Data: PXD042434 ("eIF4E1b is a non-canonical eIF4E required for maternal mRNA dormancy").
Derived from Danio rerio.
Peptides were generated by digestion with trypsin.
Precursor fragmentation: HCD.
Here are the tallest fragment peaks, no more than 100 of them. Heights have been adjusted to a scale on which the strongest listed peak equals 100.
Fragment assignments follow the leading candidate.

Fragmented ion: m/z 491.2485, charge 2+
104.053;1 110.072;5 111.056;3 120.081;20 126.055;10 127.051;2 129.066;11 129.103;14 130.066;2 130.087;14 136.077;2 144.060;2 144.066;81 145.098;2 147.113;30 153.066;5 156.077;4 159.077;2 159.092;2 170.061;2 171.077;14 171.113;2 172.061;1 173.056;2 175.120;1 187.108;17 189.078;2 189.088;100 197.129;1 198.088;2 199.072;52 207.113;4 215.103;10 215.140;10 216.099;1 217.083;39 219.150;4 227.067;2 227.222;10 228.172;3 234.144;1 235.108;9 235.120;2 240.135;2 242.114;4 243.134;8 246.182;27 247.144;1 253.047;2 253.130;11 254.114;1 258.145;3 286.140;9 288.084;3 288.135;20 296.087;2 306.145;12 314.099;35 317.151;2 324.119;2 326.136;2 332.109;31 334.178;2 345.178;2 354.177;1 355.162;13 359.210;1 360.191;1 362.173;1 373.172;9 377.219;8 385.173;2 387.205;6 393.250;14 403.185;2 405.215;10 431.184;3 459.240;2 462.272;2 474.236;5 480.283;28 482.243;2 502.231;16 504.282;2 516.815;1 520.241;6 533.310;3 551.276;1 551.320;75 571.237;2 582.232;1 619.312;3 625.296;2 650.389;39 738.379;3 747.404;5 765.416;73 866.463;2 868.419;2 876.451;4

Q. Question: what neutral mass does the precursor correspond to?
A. 980.482 Da, which is the difference m/z − 1.00728 multiplied by 2.

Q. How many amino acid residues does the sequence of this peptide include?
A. A total of 9 residues.

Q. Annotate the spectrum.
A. y1 147.113, y2 246.182, y3 393.250, y4 480.283, y5 551.320, y6 650.389, y7 765.416, y8 866.463, b2 217.083, b3 332.109, y1-H2O 129.103, y1-NH3 130.087, y2-H2O 228.172, y4-H2O 462.272, y5-H2O 533.310, y7-H2O 747.404, b2-H2O 199.072, b3-H2O 314.099, b6-H2O 571.237, a2 189.088, prec-H2O^2 482.243, internal-AS 159.077, internal-VA 171.113, internal-DV-CO 187.108, internal-SF-CO 207.113, internal-DV 215.103, internal-FV-CO 219.150, internal-SF 235.108, internal-VAS-H2O 240.135, internal-FV 247.144, internal-VAS 258.145, internal-DVA 286.140, internal-ASF-H2O 288.135, internal-ASF 306.145, internal-SFV 334.178, internal-DVAS 373.172, internal-VASF 405.215, immonium F 120.081

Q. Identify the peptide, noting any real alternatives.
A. DTDVASFVK
Posterior probability: 99%

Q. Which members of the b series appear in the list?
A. b2 and b3.

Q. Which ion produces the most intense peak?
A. The ion a2 gives the peak at m/z 189.088; it corresponds to the first 2 residues (DT), charge 1+, minus CO.